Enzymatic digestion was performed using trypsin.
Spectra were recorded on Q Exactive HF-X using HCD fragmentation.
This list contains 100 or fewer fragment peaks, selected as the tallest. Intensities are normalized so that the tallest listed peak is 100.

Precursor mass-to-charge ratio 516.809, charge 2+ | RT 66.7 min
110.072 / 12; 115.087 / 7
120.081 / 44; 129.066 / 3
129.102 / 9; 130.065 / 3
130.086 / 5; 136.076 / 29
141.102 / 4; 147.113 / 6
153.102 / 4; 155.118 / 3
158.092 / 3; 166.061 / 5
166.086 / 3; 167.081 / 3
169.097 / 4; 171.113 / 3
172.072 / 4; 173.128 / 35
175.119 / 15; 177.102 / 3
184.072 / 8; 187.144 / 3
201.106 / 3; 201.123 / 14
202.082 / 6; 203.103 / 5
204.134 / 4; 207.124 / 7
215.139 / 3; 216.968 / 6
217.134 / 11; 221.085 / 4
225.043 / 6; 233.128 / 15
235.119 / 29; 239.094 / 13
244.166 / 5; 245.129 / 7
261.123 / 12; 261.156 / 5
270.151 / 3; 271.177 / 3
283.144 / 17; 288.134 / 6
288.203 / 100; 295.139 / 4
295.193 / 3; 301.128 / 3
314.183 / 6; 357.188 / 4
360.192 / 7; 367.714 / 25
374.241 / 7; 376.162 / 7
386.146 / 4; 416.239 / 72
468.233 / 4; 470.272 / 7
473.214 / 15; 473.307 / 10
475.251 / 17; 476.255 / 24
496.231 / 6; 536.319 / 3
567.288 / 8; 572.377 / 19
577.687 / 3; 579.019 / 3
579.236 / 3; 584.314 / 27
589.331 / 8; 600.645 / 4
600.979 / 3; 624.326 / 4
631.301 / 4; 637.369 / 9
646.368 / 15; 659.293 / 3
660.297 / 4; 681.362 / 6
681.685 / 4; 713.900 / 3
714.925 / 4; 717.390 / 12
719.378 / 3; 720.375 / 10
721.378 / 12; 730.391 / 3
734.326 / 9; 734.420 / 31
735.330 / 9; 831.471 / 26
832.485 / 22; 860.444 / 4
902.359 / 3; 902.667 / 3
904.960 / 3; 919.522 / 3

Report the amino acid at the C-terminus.
That is lysine (K).

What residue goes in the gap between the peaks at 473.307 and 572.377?
Peak-to-peak difference 99.070; matches valine (V), residue mass 99.068.

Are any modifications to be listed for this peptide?
No, nothing to report.

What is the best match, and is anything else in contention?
{"LSPYVVIGGK": "99%"}

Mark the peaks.
129.102: y1-H2O, 130.086: y1-NH3, 136.076: immonium Y, 147.113: y1, 173.128: a2, 201.123: b2, 204.134: y2, 261.156: y3, 374.241: y4, 473.307: y5, 572.377: y6, 832.485: y8, 919.522: y9

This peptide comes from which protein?
Carboxypeptidase (A0A0F7SKW2), residues 468 to 477.